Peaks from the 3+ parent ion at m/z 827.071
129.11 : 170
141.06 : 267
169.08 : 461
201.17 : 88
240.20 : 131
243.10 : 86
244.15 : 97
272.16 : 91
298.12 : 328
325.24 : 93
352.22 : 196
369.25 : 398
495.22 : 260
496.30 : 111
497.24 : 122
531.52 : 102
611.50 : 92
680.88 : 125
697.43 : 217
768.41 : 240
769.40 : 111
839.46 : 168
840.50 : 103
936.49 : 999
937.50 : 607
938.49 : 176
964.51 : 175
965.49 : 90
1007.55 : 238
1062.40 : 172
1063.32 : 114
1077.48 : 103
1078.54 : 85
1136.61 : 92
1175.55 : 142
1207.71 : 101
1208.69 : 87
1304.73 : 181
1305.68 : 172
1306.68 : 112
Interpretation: APRTS(+79.97)PEQDLPAEAPAATVQPPR - 80% / APRT(+79.97)SPEQDLPAEAPAATVQPPR - 20%
Taxon: Mus musculus
What each peak is (first sequence): 141.06 (a2), 169.08 (b2), 272.16 (y2), 325.24 (b3), 352.22 (y3-NH3), 369.25 (y3), 495.22 (b5-H3PO4), 496.30 (b5-H3PO4 isotope), 497.24 (y4), 697.43 (y6), 768.41 (y7), 769.40 (y7 isotope), 839.46 (y8), 840.50 (y8 isotope), 936.49 (y9), 937.50 (y9 isotope), 964.51 (b9-H3PO4), 965.49 (b9-H3PO4 isotope), 1007.55 (y10), 1062.40 (b9), 1063.32 (b9 isotope), 1077.48 (b10-H3PO4), 1078.54 (b10-H3PO4 isotope), 1136.61 (y11), 1175.55 (b10), 1207.71 (y12), 1208.69 (y12 isotope), 1304.73 (y13), 1305.68 (y13 isotope)

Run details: Taxon: Mus musculus. Conditions of this sample: material: spinal cord lysate; extract: SDS-PAGE gel slice, in-gel trypsin digest. The experiment used Orbitrap Fusion Lumos as its mass spectrometer. The fragment scans are low resolution (about ±0.5 m/z).